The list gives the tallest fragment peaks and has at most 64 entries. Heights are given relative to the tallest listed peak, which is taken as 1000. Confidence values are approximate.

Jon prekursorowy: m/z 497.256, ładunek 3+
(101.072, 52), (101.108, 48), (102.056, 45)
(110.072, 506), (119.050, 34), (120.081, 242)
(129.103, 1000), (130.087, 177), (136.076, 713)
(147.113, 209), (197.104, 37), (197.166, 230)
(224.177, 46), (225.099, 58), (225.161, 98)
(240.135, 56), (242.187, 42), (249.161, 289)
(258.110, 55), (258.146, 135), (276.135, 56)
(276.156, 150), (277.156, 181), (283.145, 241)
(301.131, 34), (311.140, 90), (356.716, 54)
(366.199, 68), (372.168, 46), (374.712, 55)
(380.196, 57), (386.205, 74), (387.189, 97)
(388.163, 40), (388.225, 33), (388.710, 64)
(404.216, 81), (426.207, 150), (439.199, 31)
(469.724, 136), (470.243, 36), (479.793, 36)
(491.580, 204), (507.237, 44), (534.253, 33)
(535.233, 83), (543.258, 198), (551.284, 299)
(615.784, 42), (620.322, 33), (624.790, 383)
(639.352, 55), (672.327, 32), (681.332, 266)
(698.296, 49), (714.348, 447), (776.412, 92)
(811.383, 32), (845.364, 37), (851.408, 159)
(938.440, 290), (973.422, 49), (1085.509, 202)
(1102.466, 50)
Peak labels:
147.113  y1
276.156  y2
404.216  y3
551.284  y4
714.348  y5
851.408  y6
426.207  y6²⁺
938.440  y7
469.724  y7²⁺
1085.509  y8
543.258  y8²⁺
624.790  y9²⁺
681.332  y10²⁺
242.187  b2
639.352  b5
776.412  b6
388.710  b6²⁺
470.243  b7²⁺
672.327  b10²⁺
129.103  y1-H2O
130.087  y1-NH3
258.146  y2-H2O
386.205  y3-H2O
387.189  y3-NH3
534.253  y4-NH3
615.784  y9-H2O²⁺
224.177  b2-H2O
225.161  b2-NH3
388.225  b3-NH3
380.196  b6-NH3²⁺
101.108  a1
491.580  precursor-NH3³⁺
197.104  SH-CO internal
225.099  SH internal
249.161  LY-CO internal
258.110  QE internal
276.135  FQ internal
277.156  LY internal
283.145  YF-CO internal
301.131  HY internal
311.140  YF internal
372.168  FSH internal
388.163  SHY internal
439.199  YFQ internal
535.233  YFSH internal
101.072  Q immonium
102.056  E immonium
110.072  H immonium
120.081  F immonium
136.076  Y immonium
Candidate sequences:
* KLYFSHYFQEK (99%)
Modifications: none
Share of listed intensity explained: 91%
Backbone bonds with an ion: 10 of 10
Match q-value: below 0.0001
Protein: NACHT, LRR and PYD domains-containing protein 9 (NLRP9, Q288C4)
Location: 308-318
Organism: Bos taurus
Observed mass: 1488.746 Da
Residues the ladder does not order: none

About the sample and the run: The sample under study is from Bos taurus. Conditions of this sample: material: in vitro matured oocytes (pool of 200). Digestion of the proteins employed trypsin. Instrument | Q Exactive.